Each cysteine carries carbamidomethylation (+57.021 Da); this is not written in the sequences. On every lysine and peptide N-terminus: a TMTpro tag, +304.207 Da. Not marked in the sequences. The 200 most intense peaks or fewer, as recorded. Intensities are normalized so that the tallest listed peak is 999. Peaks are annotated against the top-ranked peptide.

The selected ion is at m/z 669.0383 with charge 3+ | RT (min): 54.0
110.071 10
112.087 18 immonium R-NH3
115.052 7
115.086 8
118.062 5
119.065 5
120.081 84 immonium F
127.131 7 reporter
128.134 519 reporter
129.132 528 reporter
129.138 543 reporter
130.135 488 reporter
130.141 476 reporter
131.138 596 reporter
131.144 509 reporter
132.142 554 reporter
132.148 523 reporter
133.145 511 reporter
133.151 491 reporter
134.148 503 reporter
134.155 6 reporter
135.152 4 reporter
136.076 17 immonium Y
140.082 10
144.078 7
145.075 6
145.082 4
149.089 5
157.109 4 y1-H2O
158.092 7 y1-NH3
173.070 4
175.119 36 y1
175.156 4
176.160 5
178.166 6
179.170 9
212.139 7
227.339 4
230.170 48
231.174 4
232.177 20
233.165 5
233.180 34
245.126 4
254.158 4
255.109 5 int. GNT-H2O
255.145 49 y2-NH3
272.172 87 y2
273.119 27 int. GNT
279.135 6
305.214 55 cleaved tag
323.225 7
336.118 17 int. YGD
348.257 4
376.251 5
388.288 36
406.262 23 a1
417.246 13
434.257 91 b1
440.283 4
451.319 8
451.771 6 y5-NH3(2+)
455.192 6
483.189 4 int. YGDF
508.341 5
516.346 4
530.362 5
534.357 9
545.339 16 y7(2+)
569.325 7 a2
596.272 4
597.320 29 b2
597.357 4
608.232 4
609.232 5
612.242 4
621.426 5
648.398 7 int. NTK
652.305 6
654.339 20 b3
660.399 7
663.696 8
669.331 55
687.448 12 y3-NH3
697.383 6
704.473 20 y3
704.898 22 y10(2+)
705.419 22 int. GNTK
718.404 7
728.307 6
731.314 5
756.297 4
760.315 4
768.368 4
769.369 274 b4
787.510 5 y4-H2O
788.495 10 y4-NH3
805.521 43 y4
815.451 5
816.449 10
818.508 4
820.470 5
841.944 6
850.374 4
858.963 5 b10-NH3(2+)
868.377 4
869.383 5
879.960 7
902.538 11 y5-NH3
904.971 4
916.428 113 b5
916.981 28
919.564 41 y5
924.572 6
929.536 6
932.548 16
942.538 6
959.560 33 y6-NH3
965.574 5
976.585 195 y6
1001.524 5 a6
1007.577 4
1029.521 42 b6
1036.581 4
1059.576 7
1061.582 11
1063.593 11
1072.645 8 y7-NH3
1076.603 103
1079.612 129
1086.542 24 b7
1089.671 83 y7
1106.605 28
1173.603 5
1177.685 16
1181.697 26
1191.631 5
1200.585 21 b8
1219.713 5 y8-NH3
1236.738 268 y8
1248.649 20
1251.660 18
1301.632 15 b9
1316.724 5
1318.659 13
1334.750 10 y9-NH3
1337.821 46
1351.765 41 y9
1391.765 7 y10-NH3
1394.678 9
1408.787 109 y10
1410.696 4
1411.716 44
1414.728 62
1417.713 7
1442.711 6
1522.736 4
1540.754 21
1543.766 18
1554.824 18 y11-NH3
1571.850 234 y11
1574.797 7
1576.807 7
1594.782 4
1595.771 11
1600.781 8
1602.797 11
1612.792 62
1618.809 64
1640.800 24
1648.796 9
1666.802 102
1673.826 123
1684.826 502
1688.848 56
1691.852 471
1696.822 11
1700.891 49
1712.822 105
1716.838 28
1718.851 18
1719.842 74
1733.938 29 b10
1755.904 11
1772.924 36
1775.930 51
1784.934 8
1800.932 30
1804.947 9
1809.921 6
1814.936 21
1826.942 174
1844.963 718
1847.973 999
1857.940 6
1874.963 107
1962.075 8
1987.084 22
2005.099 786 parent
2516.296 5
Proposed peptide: EYGDFLGNTKPR
Certainty: very high, 99%
PTMs: only the fixed ones | Error: +0.2 ppm | Intensity explained: 64% | Bond coverage: 11 of 11 | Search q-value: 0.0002 | Protein: Proton-coupled zinc antiporter SLC30A9, mitochondrial (Slc30a9, A0A8I5ZUD8) | Position in protein: 213-224 | Taxon: Rattus norvegicus | Residues whose order the peaks leave open: none

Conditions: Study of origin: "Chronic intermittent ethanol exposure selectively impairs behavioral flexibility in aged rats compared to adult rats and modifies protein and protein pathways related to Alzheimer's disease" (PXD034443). Sample origin: Rattus norvegicus. Sample details: material: hippocampus; time: aged (70 weeks old at start); tmt mix: ethanol gavage and water gavage rats; fraction: 7. Protease for the digest: trypsin. The data come from Q Exactive HF.